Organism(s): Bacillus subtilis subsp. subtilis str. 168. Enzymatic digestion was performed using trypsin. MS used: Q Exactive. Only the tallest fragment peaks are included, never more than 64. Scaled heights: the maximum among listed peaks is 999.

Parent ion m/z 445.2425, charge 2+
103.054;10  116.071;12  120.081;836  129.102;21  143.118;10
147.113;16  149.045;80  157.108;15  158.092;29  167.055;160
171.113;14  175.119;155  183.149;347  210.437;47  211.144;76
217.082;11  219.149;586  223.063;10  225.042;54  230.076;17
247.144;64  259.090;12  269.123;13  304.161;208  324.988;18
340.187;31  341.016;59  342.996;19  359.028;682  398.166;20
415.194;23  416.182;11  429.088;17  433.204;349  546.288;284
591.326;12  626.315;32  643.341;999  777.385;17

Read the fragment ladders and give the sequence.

Precursor record: m/z 445.2425 | charge 2+ | neutral mass 888.470 Da.

y ions: C-terminus first, starting mass water plus a proton (19.018):
y1 175.119: +156.101 = R
y2 304.161: +129.042 = E
y3 433.204: +129.043 = E
y4 546.288: +113.084 = L/I
y5 643.341: +97.053 = P
MH+ - last y ion: 246.14 = possibly F + V

That gives [246.14 Da]PLEER; these steps do not settle the rest. I and L are not distinguished.

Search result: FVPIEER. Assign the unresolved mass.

246.14: FV, 246.137 by calculation
The whole peptide comes to 888.471 Da, against 888.470 measured.

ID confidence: almost certain, 99%
Explained peaks:
| m/z | ion |
|---|---|
| 643.341 | y5 |
| 120.081 | imm. F |
| 219.149 | a2 |
| 433.204 | y3 |
| 183.149 | internal PI-CO |
| 546.288 | y4 |
| 304.161 | y2 |
| 175.119 | y1 |
| 211.144 | internal PI |
| 247.144 | b2 |
| 626.315 | y5-NH3 |
| 340.187 | internal PIE |
| 158.092 | y1-NH3 |
| 415.194 | y3-H2O |
| 157.108 | y1-H2O |
| 259.090 | internal EE |
| 416.182 | y3-NH3 |